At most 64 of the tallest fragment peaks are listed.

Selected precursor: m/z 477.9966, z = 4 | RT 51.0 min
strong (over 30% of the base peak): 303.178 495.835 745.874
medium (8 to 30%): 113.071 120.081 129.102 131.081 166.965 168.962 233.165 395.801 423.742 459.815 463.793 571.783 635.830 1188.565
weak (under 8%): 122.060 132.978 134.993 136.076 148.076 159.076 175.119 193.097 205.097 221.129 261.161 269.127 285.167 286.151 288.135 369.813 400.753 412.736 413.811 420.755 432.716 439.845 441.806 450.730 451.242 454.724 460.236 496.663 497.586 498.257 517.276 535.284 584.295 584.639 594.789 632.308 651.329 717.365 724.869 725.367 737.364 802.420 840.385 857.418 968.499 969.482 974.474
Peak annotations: 303.18 -> y2 | 745.87 -> y12 2+ | 120.08 -> immonium F | 131.08 -> a2 | 571.78 -> y9 2+ | 635.83 -> y10 2+ | 136.08 -> immonium Y | 497.59 -> y12 3+ | 535.28 -> y13 3+ | 175.12 -> y1 | 286.15 -> y2-NH3 | 159.08 -> b2 | 517.28 -> y4 | 840.39 -> y7-NH3 | 498.26 -> y8-H2O 2+ | 717.37 -> y11 2+ | 288.14 -> b3-H2O | 857.42 -> y7 | 285.17 -> y2-H2O | 802.42 -> y13 2+ | 584.30 -> y14 3+ | 632.31 -> y5
Potential peptides: {"GTFIGYKERPQDVDQR": "99%"}
PTMs: none | Theoretical neutral mass: 1907.9490 Da | Precursor error: +4.4 ppm | Intensity explained: 37% | Bonds covered: 11 of 15 | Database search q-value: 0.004 | Protein match: RAC-alpha serine/threonine-protein kinase (AKT1, P31749) | Residues: 33-48 | Protein's organism: Homo sapiens

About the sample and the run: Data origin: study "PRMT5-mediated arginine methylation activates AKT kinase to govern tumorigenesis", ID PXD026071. The sample was taken from Homo sapiens. Digestion protease: trypsin. The mass spectrometer used was Orbitrap Fusion Lumos, with HCD as the fragmentation method.